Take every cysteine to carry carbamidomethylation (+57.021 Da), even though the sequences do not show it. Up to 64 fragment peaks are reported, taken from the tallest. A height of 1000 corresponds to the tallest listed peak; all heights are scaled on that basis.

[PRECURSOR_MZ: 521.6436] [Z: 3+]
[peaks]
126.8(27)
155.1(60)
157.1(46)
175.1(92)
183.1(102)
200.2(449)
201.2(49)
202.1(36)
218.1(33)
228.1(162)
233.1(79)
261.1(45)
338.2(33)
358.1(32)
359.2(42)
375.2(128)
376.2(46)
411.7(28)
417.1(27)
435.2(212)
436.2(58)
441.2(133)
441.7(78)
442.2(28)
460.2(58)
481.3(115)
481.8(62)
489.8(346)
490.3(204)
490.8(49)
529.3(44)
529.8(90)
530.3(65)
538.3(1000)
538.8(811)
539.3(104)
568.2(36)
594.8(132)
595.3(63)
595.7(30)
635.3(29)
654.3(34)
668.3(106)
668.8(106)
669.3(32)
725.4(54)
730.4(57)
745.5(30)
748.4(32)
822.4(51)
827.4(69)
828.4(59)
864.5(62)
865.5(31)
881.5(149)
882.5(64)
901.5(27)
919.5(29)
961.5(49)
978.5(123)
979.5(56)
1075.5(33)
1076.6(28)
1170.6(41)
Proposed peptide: NIFLPPPLSGRPVR
Certainty: confident
Mods: none
Elemental formula: C73H119N21O17
Mass error: -0.2 ppm
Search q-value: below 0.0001
From protein: Anion-transporting ATPase (Tery_0875, Q117P6)
Measured neutral mass: 1561.909 Da
Fragment ions:
y(1)-H2O 157.1
y(1) 175.1
a(2) 200.2
b(2) 228.1
b(3)-NH3 358.1
b(3) 375.2
b(3) M+1 376.2
y(8)++ 441.2
a(4) 460.2
y(9)++ 489.8
y(10)-NH3++ or y(10)-H2O++ 529.8
y(10)++ 538.3
y(11)++ 594.8
y(12)++ 668.8
y(8) 881.5
y(8) M+1 882.5
y(9) 978.5
y(10) 1075.5
y(10) M+1 1076.6

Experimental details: This sample is of Trichodesmium erythraeum IMS101 origin. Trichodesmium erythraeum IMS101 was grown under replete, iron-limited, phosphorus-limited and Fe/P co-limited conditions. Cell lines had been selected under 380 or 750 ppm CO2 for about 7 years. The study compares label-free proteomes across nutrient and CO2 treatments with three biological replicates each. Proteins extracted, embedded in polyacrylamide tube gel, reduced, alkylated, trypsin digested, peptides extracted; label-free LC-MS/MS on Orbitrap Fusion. The sample: strain: IMS101. The protein sample was treated with trypsin for digestion. Instrument = Orbitrap Fusion. Fragment masses are of low resolution, good to about 0.5 m/z.